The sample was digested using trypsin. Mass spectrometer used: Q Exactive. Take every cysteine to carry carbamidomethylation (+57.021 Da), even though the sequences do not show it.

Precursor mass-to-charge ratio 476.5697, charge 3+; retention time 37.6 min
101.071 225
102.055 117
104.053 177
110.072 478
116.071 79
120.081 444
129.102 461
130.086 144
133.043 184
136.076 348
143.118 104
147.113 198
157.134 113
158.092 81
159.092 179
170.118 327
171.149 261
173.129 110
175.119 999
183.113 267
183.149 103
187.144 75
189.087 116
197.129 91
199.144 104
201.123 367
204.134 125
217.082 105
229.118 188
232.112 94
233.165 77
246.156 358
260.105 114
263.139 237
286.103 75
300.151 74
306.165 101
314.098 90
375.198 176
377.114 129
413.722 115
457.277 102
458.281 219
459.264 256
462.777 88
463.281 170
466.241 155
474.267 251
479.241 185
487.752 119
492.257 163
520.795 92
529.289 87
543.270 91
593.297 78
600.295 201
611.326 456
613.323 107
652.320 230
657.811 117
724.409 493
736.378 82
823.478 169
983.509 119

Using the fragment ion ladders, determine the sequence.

Precursor m/z 476.5697 at 3+ works out to 1426.687 Da neutral mass.

Starting from water plus a proton (19.018), the y series reads from the C-terminus:
y1 175.119: +156.101 = R
y2 246.156: +71.037 = A
y3 375.198: +129.042 = E
y4 474.267: +99.069 = V
y5 611.326: +137.059 = H
y6 724.409: +113.083 = L/I
y7 823.478: +99.069 = V
y8 983.509: +160.031 = C(+57.02)
From the last y ion to the intact peptide (MH+): 444.19 = a gap (residues unknown)

Together the steps give {444.19}CVLHVEAR, with each open stretch written as its mass. Any L could be I.

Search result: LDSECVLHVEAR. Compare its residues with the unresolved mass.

444.19: LDSE, 444.186 by calculation
Whole peptide: calculated 1426.687 Da, measured 1426.687.

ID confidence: 99%
Assignments: E immonium at 102.055 | H immonium at 110.072 | C(cam) immonium at 133.043 | y(1)-NH3 at 158.092 | y(1) at 175.119 | a(2) at 201.123 | b(2) at 229.118 | y(2) at 246.156 | y(5)(2+) at 306.165 | y(3) at 375.198 | internal-SEC at 377.114 | y(4) at 474.267 | y(8)(2+) at 492.257 | y(10)(2+) at 600.295 | y(5) at 611.326 | y(11)(2+) at 657.811 | y(6) at 724.409 | y(7) at 823.478 | y(8) at 983.509